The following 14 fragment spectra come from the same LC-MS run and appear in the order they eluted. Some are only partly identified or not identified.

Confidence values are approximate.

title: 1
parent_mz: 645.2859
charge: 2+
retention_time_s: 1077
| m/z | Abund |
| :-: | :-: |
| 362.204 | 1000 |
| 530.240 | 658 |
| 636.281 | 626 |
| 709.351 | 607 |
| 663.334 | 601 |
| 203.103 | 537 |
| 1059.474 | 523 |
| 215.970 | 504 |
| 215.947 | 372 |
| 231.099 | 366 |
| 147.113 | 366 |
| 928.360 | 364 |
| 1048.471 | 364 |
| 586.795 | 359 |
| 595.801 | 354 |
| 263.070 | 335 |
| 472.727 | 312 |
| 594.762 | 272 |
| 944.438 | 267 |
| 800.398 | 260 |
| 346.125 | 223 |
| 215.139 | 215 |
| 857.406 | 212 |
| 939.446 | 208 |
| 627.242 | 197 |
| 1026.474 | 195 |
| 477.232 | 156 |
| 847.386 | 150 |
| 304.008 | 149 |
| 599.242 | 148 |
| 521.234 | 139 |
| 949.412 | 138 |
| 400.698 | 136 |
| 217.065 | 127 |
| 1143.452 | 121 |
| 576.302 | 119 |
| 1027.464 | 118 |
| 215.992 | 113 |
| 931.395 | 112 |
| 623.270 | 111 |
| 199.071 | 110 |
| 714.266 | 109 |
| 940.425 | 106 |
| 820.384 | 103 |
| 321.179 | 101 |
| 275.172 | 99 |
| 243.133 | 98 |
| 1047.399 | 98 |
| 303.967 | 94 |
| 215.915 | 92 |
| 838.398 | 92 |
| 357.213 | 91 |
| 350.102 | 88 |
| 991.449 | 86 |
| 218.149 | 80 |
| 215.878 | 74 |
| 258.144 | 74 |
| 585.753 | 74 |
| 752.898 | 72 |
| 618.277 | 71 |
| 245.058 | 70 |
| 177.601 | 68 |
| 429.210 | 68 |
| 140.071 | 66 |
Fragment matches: y1 +K = 147.113 | y2 +A = 218.149 | y3 +G = 275.172 | y4 +S = 362.204 | y5 +D = 477.232 | y6 +V = 576.302 | y7 +S = 663.334 | y8 +H = 800.398 | y8 2+ = 400.698 | y9 +G = 857.406 | y9 2+ = 429.210 | y10 +S = 944.438 | y10 2+ = 472.727 | y11 +D = 1059.474 | y11 2+ = 530.240 | y12 2+ +E = 594.762 | b2 +TE = 231.099 | b3 +D = 346.125 | b6 +SGH = 627.242 | b7 +S = 714.266 | b9 +VD = 928.360 | b12 +SGA = 1143.452 | y3-NH3 = 258.144 | y11-H2O 2+ = 521.234 | y12-H2O 2+ = 585.753 | a2 = 203.103 | a6 = 599.242 | p-H2O 2+ = 636.281
Sequence: TEDSGHSVDSGAK [99%]

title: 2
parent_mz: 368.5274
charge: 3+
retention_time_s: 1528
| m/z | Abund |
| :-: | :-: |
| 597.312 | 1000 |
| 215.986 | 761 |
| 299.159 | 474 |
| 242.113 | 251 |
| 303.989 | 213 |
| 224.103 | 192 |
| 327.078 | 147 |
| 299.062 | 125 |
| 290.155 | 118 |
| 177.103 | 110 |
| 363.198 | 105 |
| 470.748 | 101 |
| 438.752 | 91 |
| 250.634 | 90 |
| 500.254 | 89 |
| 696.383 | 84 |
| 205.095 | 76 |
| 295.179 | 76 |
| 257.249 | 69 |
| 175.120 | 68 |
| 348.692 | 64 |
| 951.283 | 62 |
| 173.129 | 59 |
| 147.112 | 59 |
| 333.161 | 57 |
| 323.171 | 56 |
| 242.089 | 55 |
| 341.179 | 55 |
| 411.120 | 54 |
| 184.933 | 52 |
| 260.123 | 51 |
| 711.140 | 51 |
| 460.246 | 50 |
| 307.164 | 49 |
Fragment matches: y1 +R = 175.120 | y3 +TS = 363.198 | y4 +H = 500.254 | y4 2+ = 250.634 | y5 +P = 597.312 | y5 2+ = 299.159 | y6 +V = 696.383 | y6 2+ = 348.692 | b2 +FG = 205.095 | y5-H2O 2+ = 290.155 | a2 = 177.103 | GTT-H2O internal = 242.113 | GTT internal = 260.123
Sequence: FGTTVPHTSR picked at isotope +1 [99%]

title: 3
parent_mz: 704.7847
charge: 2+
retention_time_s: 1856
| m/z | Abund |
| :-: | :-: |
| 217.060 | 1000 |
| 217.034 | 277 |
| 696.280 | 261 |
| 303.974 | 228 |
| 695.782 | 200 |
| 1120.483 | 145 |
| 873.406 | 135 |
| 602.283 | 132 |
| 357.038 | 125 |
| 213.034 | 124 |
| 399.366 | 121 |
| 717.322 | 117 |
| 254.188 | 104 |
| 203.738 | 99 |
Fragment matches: y4 = 602.283 | y5 +D = 717.322 | y7 +GV = 873.406 | y9 +SC(cam) = 1120.483 | p-H2O 2+ = 695.782 | p-NH3 2+ = 696.280
Sequence: QC(cam)SC(cam)GVDYYTR [90%]

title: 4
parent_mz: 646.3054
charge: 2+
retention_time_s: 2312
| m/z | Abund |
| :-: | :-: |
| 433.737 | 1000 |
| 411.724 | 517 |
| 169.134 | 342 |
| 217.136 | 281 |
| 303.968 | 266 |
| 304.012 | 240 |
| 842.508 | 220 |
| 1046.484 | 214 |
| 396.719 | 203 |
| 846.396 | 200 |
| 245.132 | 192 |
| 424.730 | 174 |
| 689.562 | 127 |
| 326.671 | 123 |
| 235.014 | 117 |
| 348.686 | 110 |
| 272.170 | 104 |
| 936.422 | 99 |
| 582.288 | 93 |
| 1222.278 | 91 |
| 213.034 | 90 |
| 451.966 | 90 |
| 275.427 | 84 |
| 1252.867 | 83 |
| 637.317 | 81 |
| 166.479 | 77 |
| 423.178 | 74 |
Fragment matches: y5 = 582.288 | y7 +YT = 846.396 | y9 +AE = 1046.484 | b2 +LM = 245.132 | a2 = 217.136
Sequence: LMAEYTSYQGK picked at isotope +1 [75%]; else another sequence or form [25%]

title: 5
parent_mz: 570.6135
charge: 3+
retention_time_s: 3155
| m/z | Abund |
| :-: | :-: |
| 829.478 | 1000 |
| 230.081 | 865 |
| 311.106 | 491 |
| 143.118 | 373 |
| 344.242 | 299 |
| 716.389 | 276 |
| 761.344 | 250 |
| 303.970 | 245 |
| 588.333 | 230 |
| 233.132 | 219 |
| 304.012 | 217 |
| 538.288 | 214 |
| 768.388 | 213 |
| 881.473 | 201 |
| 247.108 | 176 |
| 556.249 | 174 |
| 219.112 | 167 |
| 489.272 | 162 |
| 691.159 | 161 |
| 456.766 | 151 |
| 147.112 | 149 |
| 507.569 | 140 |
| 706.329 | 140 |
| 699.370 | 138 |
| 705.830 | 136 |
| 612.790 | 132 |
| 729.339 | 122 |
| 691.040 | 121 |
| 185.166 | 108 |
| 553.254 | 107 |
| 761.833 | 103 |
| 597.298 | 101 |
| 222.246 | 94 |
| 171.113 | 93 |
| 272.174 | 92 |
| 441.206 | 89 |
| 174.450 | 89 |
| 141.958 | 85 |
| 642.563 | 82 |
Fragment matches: y5 = 597.298 | y7 2+ +HM(ox) = 441.206 | y9 2+ +TE = 556.249 | y10 2+ +L = 612.790 | y11 2+ +W = 705.830 | b2 +AV = 171.113 | b6 = 699.370 | y12-NH3 2+ = 761.344 | a2 = 143.118 | y11 2+ M+1 = 706.329
Sequence: AVQWLTEHM(ox)SATYR picked at isotope +1 [90%]

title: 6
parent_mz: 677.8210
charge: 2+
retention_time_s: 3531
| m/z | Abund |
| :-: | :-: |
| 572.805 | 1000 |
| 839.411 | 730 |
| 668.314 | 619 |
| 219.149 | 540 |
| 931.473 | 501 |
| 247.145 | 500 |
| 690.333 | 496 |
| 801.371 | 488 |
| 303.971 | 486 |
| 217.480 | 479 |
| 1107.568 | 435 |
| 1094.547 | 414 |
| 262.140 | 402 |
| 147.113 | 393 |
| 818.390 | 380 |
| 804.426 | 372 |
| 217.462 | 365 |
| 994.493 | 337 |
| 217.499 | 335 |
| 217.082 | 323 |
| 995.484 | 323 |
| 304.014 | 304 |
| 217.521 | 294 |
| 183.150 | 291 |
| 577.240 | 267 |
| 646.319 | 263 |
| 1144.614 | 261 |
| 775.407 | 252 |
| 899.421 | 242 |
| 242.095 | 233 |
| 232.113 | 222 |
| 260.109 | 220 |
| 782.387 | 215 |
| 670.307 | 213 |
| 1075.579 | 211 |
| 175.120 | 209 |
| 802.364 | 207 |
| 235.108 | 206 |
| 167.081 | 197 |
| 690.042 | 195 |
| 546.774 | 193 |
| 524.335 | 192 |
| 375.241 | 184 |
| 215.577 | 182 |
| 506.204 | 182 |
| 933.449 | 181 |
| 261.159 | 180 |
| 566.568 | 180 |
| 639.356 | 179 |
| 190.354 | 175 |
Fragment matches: y1 +K = 147.113 | y2 +D = 262.140 | y4 +ED = 506.204 | y5 +A = 577.240 | y6 +L = 690.333 | y7 +Q = 818.390 | y8 +I = 931.473 | y9 +Y = 1094.547 | b2 +QM = 260.109 | y7-NH3 = 801.371 | b2-H2O = 242.095 | a2 = 232.113 | p-H2O 2+ = 668.314
Sequence: QMYIQLAEDDK picked at isotope +1 [99%]

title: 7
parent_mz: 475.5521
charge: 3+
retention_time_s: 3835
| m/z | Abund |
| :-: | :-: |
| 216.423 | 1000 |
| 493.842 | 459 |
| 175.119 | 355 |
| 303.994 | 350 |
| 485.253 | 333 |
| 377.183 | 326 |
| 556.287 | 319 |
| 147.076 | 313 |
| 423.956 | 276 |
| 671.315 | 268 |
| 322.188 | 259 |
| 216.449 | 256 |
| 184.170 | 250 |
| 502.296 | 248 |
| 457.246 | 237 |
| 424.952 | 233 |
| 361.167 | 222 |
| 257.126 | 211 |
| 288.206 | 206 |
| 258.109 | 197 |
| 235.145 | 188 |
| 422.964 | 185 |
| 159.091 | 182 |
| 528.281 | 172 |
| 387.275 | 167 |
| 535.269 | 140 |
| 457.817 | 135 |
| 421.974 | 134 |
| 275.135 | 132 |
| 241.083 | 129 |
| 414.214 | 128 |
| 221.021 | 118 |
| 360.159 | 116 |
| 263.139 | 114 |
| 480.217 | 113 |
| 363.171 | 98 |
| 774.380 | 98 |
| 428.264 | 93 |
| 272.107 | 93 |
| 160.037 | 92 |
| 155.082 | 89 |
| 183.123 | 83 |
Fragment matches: y1 +R = 175.119 | y2 +F = 322.188 | y3 +Y = 485.253 | y4 +A = 556.287 | y5 +D = 671.315 | b4 = 480.217 | imm(W) = 159.091
Sequence: NVHESWDAYFR picked at isotope +1 [99%]

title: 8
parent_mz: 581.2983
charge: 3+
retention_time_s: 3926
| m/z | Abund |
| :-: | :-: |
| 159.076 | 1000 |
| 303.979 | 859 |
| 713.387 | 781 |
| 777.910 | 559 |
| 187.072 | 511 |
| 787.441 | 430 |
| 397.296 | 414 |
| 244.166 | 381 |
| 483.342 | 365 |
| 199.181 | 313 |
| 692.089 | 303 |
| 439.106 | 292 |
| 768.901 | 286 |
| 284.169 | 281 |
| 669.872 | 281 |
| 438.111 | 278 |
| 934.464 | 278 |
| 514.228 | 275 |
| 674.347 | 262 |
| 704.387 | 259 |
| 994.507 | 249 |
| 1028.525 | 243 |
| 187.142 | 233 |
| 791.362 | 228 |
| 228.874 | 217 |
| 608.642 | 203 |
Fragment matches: y2 +HK = 284.169 | y11 2+ = 669.872 | y12 2+ +S = 713.387 | y13 2+ +E = 777.910 | b2 +DA = 187.072 | y12-H2O 2+ = 704.387 | y13-H2O 2+ = 768.901 | a2 = 159.076
Sequence: DAESVDRVLELTEHK picked at isotope +1 [90%]

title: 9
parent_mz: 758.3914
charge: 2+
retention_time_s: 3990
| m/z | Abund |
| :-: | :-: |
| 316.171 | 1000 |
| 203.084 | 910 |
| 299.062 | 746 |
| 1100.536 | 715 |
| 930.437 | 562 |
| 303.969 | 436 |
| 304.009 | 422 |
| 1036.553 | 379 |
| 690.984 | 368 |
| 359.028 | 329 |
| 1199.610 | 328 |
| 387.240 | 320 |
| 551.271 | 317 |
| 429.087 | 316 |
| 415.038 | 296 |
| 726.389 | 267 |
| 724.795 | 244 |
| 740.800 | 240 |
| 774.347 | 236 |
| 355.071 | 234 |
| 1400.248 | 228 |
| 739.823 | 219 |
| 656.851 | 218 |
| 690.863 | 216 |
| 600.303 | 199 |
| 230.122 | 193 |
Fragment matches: y6 = 774.347 | y8 +GV = 930.437 | y10 +GL = 1100.536 | y11 +V = 1199.610 | y11 2+ = 600.303 | y12 2+ +L = 656.851 | b2 +MA = 203.084 | b3 +L = 316.171
Sequence: MALVGLGVDHDM(ox)LK picked at isotope +1 [90%]

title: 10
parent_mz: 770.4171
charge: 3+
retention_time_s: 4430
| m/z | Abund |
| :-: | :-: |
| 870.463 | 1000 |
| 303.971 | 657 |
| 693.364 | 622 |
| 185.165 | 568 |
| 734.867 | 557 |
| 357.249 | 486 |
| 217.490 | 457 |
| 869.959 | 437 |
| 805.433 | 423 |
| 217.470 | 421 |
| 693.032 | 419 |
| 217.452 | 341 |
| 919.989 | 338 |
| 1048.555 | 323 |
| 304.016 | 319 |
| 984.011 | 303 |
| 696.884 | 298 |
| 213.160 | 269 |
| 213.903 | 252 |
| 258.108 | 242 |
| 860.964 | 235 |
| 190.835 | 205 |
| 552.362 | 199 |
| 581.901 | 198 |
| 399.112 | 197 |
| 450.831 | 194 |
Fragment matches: y3 +PIK = 357.249 | y15 2+ = 805.433 | y16 2+ +E = 869.959 | y18 2+ +EV = 984.011 | b2 +IV = 213.160 | y16-H2O 2+ = 860.964 | a2 = 185.165 | y16 2+ M+1 = 870.463
Sequence: IVQEVEAFPAVRDDAPVNPIK picked at isotope +2 [90%]

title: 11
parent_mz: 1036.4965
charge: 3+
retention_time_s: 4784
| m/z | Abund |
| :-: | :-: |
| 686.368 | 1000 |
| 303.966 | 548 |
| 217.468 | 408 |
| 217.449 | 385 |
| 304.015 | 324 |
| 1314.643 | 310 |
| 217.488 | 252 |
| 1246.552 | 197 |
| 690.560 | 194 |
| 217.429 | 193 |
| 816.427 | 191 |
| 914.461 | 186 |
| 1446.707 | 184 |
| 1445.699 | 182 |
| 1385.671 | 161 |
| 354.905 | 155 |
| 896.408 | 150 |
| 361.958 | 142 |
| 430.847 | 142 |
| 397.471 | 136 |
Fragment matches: y6 = 686.368 | y8 +DI = 914.461 | y12 = 1314.643 | y13 +A = 1385.671 | b7 = 816.427 | b13 = 1445.699 | b16 2+ +QM(ox)A = 896.408 | b13 M+1 = 1446.707
Sequence: YRLPQSAQDDATVQM(ox)AGDDLDIPEELAK picked at isotope +2 [60%]; else another sequence or form [40%]

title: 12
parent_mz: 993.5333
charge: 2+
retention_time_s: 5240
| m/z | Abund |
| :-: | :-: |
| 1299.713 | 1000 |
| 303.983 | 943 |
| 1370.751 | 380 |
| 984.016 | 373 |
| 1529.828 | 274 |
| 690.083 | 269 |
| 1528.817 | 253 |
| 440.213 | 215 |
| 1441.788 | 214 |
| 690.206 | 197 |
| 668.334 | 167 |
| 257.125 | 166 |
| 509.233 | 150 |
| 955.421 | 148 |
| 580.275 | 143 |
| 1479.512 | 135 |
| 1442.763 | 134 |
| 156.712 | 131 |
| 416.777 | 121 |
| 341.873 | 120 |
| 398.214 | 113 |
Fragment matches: y12 = 1299.713 | y13 +A = 1370.751 | y14 +A = 1441.788 | y15 +S = 1528.817 | b2 +QQ = 257.125 | b4-NH3 = 440.213 | b7-H2O = 668.334 | p-H2O 2+ = 984.016 | y15 M+1 = 1529.828
Sequence: QQTVSAAPSQELLTALAEK picked at isotope +1 [90%]

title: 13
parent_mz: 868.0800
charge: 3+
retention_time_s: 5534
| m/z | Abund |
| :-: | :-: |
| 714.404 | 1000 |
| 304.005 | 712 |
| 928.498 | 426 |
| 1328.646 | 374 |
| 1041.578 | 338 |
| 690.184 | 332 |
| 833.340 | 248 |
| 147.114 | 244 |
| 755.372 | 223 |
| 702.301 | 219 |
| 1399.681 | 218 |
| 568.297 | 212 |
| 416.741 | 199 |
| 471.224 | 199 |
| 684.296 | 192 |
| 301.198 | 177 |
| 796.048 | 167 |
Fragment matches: y1 +K = 147.114 | y6 = 714.404 | y8 +DV = 928.498 | y9 +I = 1041.578 | y12 +GDD = 1328.646 | y13 +A = 1399.681 | b6 = 702.301 | b7 +M = 833.340 | y14-H2O 2+ = 755.372 | b6-H2O = 684.296 | PEELV internal = 568.297
Sequence: SEQDEIMLQQAGDDIDVPEELVK picked at isotope +1 [90%]

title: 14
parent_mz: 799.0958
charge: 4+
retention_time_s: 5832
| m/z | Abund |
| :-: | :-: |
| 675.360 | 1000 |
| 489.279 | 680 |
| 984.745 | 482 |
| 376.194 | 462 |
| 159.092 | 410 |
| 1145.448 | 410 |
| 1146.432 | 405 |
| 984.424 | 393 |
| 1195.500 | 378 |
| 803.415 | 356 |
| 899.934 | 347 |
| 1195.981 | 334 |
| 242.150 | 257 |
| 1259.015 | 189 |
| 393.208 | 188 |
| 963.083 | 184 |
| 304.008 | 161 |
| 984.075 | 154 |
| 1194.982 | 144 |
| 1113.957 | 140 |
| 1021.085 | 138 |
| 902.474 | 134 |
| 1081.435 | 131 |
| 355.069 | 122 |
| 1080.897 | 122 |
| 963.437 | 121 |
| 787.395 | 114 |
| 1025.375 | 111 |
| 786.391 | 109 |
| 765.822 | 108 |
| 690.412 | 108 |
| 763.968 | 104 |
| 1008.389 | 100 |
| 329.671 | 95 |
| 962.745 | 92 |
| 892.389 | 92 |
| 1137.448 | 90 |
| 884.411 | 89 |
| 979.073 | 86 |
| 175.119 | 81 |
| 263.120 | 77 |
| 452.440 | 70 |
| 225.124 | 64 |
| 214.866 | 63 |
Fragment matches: y1 +R = 175.119 | y3 +SN = 376.194 | y4 +I = 489.279 | y5 +W = 675.360 | y6 +Q = 803.415 | y7 +V = 902.474 | y13 2+ = 899.934 | y23 3+ = 984.745 | b2 +LQ = 242.150 | b8 = 1008.389 | b18 2+ = 1146.432 | b19 2+ +V = 1195.981 | y5-NH3 2+ = 329.671 | y6-NH3 = 786.391 | y6-H2O 2+ = 393.208 | b2-NH3 = 225.124 | b18-H2O 2+ = 1137.448 | imm(W) = 159.092
Sequence: LQM(ox)EFHCCGNTDYRDWFEVQWISNR [90%]

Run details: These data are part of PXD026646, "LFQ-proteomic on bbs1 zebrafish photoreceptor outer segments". The sample was taken from Danio rerio. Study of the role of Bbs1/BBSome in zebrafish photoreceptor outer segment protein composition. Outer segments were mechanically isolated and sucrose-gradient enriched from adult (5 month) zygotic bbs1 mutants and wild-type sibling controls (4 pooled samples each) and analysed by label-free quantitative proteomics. Outer segments isolated from dissected retinae, sucrose gradient enrichment, iST kit digestion (trypsin), iRT spike-in; nanoLC C18 (M-Class) on Q Exactive HF-X, DDA top20 HCD, label-free quantification. The sample: material: photoreceptor outer segments (retina); genotype: wild type sibling; time: adult, 5 months; extract: sucrose gradient enriched outer segments. Digested with trypsin. Fragmentation mode: HCD.